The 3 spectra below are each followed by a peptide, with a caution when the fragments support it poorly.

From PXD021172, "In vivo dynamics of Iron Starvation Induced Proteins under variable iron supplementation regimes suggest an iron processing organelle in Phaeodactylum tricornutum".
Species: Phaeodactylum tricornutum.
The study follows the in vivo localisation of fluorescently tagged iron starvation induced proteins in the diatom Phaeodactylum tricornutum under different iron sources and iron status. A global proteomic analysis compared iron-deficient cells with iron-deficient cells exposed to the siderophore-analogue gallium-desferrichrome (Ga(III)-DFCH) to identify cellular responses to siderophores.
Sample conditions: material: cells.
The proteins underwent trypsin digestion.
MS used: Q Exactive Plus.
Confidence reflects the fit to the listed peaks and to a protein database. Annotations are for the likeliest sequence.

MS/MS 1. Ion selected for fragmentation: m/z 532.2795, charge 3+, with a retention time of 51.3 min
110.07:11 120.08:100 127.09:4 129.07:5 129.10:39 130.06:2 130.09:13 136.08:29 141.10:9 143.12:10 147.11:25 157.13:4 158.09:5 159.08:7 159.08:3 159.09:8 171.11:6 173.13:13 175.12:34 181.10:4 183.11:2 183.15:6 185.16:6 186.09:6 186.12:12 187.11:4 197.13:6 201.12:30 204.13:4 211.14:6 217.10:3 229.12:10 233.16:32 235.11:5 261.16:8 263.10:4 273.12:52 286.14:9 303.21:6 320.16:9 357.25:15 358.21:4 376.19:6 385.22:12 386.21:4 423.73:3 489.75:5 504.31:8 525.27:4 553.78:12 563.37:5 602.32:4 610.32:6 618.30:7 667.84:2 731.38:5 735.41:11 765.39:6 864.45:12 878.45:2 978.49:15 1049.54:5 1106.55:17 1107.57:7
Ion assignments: 175.12 (y1 +R) | 303.21 (y2 +K) | 563.37 (y4 +FI) | 735.41 (y5 +D(cam)) | 864.45 (y6 +E) | 978.49 (y7 +N) | 489.75 (y7(2+)) | 1049.54 (y8 +A) | 525.27 (y8(2+)) | 1106.55 (y9 +G) | 553.78 (y9(2+)) | 610.32 (y10(2+) +L) | 667.84 (y11(2+) +D) | 261.16 (b2 +LF) | 376.19 (b3 +D) | 731.38 (b7) | 158.09 (y1-17) | 423.73 (y6-18(2+)) | 233.16 (a2) | 129.07 (int(GA)) | 143.12 (int(LG-28)) | 171.11 (int(LG)) | 186.09 (int(AN)) | 201.12 (int(DL-28)) | 229.12 (int(DL)) | 235.11 (int(FD-28)) | 263.10 (int(FD)) | 286.14 (int(DLG)) | 120.08 (imm F)
Peptide call: LFDLGANED(cam)FIKR (highly likely, 85%)
Molecular formula: C72H111N19O22; Calculated mass: 1593.8151 Da; Precursor error: +1.0 ppm; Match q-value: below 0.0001

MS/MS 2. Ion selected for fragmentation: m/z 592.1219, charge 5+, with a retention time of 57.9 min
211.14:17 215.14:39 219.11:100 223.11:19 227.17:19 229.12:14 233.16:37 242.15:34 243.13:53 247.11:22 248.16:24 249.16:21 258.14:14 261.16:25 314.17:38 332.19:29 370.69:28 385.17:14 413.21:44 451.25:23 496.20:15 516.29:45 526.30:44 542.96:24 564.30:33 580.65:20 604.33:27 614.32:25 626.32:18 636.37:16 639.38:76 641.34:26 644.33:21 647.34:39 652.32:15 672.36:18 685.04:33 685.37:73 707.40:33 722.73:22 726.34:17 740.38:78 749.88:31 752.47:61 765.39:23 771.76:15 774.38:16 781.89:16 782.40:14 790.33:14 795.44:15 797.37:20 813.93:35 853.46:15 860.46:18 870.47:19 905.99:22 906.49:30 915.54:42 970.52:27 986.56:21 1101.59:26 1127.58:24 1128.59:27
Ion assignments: 248.16 (y2 +TK) | 636.37 (y5 +FLQ) | 707.40 (y6 +A) | 451.25 (y7(2+) +H(cam)) | 1127.58 (y9 +PE) | 564.30 (y9(2+)) | 685.37 (y11(2+) +NK) | 749.88 (y12(2+) +E) | 813.93 (y13(2+) +K) | 542.96 (y13(3+)) | 870.47 (y14(2+) +L) | 580.65 (y14(3+)) | 905.99 (y15(2+) +A) | 604.33 (y15(3+)) | 970.52 (y16(2+) +E) | 647.34 (y16(3+)) | 685.04 (y17(3+) +L) | 722.73 (y18(3+) +L) | 771.76 (y19(3+) +F) | 795.44 (y20(3+) +A) | 242.15 (b2 +LQ) | 644.33 (b6) | 626.32 (b6-18) | 774.38 (b7-17) | 1128.59 (b10-18) | 906.49 (b16-18(2+)) | 314.17 (int(LEA)) | 332.19 (int(AFL))
Peptide call: LQETTAFLLEALKENKPEH(cam)AFLQTK (more likely than not, 80%); or LQETTAFLLEALKENKPE(cam)HAFLQTK (less likely, 5%)

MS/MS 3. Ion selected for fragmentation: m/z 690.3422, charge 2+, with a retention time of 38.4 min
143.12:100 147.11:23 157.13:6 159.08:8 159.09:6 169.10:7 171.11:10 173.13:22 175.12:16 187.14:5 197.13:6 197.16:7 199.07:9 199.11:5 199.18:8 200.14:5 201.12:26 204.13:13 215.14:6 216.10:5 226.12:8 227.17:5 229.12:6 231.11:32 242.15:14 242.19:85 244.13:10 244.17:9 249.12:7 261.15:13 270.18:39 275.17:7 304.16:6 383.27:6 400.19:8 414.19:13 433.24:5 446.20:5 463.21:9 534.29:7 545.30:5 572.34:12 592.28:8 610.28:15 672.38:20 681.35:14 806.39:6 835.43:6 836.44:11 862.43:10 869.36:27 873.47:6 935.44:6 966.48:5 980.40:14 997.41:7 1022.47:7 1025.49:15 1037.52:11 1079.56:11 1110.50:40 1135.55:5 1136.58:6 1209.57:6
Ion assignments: 147.11 (y1 +K) | 261.15 (y2 +N) | 463.21 (y4 +SD) | 610.28 (y5 +F) | 869.36 (y8 +GSD) | 997.41 (y9 +Q) | 1110.50 (y10 +L) | 1209.57 (y11 +V) | 171.11 (b1 +(cam)-I) | 270.18 (b2 +V) | 383.27 (b3 +L) | 244.13 (y2-17) | 592.28 (y5-18) | 980.40 (y9-17) | 143.12 (a1) | 242.19 (a2) | 242.15 (int(LQ))
Peptide call: (cam)-IVLQGSDFSDNK (highly likely, 85%)
Molecular formula: C59H94N16O22; Calculated mass: 1378.6729 Da; Precursor error: -2.2 ppm; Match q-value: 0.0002